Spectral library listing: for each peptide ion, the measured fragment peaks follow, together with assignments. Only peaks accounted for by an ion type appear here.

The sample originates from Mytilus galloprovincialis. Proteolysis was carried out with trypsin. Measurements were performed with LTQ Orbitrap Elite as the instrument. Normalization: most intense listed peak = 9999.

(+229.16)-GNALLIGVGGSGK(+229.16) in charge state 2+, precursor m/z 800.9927
<peaks>
230.171:6016 tag ion
259.196:377 a1
287.192:991 b1
299.171:240 int(NAL)
373.239:978 a2
376.276:1210 y1
401.235:2541 b2
433.298:1096 y2
444.277:2837 a3
472.272:6353 b3
520.330:774 y3
557.361:3142 a4
577.351:1833 y4
585.356:9658 b4
634.373:4750 y5
670.444:1696 a5
698.440:9999 b5
733.443:1205 y6
783.526:460 a6
790.463:8812 y7
811.524:4191 b6
868.544:3382 b7
903.547:5012 y8
939.613:242 a8
967.616:1583 b8
1016.629:3790 y9
1024.631:344 b9
1129.711:863 y10
1600.975:1127 precursor
</peaks>
Reliability: 99%

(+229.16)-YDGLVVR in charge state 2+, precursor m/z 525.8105
<peaks>
136.076:987 Y immonium
158.092:1005 y1-NH3
175.119:5009 y1
230.170:5014 tag ion
257.161:1027 y2-NH3
393.236:580 b1
508.259:1948 b2
543.361:4997 y5
565.282:4499 b3
650.372:3752 a4
658.389:1759 y6
678.365:9999 b4
777.434:2588 b5
</peaks>
Reliability: 99%

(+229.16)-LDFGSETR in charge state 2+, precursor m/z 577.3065
<peaks>
102.055:1456 E immonium
120.081:4622 F immonium
158.093:2195 y1-NH3
175.119:4439 y1
230.170:8912 tag ion
259.141:1093 y2-NH3
276.166:5423 y2
315.259:1526 a1
320.125:582 int(DFG)
343.255:1204 b1
458.282:3952 b2
475.217:664 y4-NH3
532.233:560 y5-NH3
605.351:1193 b3
662.372:3037 b4
696.332:9999 y6
721.413:1749 a5
731.391:1596 b5-H2O
749.403:4489 b5
794.328:577 y7-NH3
811.358:2207 y7
850.449:1460 a6
878.445:4506 b6
</peaks>
Reliability: 99%

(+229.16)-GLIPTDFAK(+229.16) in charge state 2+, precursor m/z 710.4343
<peaks>
120.081:636 F immonium
230.170:5366 tag ion
259.197:305 a1
287.192:3024 b1
314.134:639 int(PTD)
372.281:4429 a2
376.276:2479 y1
400.276:8807 b2
447.312:1200 y2
485.366:2654 a3
513.360:5503 b3
594.382:3415 y3
810.456:1324 y5
826.485:1725 b6
889.500:278 y6-H2O
907.510:9999 y6
1020.594:1156 y7
1133.682:314 y8
</peaks>
Reliability: 99%

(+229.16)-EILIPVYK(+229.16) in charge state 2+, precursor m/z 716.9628
<peaks>
169.133:373 int(PV-CO)
197.128:456 int(PV)
199.180:367 int(IL-CO)
227.175:402 int(IL)
230.170:3071 tag ion
331.217:1329 a1
359.213:3447 b1
376.275:1311 y1
444.302:1332 a2
472.297:4611 b2
539.339:2470 y2
557.387:1207 a3
585.381:7895 b3
638.408:1052 y3
670.467:658 a4
698.465:3879 b4
735.460:9999 y4
848.546:903 y5
894.580:266 b6
961.621:477 y6
</peaks>
Reliability: 99%